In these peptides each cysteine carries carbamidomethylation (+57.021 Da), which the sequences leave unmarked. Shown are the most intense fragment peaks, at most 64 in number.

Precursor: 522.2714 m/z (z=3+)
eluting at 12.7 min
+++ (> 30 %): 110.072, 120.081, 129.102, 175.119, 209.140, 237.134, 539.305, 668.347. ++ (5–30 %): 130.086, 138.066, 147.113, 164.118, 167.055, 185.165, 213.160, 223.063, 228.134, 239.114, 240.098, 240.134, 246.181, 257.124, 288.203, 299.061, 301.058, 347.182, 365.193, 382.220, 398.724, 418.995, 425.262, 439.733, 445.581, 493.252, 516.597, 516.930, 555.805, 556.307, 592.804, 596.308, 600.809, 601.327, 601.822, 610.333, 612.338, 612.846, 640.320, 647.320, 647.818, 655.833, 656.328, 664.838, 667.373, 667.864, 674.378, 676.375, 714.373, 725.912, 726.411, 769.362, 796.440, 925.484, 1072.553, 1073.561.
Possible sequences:
1) HVQQFEKENHLR - confident, 99%
Modifications: none; Elemental formula: C68H105N23O20; Error: +1.1 ppm; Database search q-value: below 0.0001; From protein: Isocitrate dehydrogenase [NADP] (icd, B6EIM0); Protein positions: 591-602; Taxon: Aliivibrio salmonicida; Neutral mass: 1563.792 Da; Residues the ladder does not order: none
Labelled peaks: 110.072 imm(H) | 120.081 imm(F) | 175.119 y1 | 209.140 a2 | 228.134 int. VQ | 237.134 b2 | 257.124 int. QQ | 288.203 y2 | 347.182 b3-H2O | 365.193 b3 | 398.724 y6++ | 425.262 y3 | 493.252 b4 | 516.597 prec-NH3+++ | 516.930 prec-NH3+++ isotope | 539.305 y4 | 600.809 y9++ | 640.320 b5 | 655.833 y10-H2O++ | 656.328 y10-NH3++ | 664.838 y10++ | 668.347 y5 | 714.373 y11++ | 769.362 b6 | 796.440 y6 | 925.484 y7 | 1072.553 y8

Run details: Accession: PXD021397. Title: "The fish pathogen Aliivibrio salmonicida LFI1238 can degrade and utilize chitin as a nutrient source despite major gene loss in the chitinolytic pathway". Organism: Aliivibrio salmonicida LFI1238. Recorded for this sample: strain: LFI1238; medium: minimal medium with 1% beta-chitin as sole carbon source; time: mid-exponential phase. The digest was prepared with trypsin. Fragment spectra were generated by HCD and measured on Q Exactive.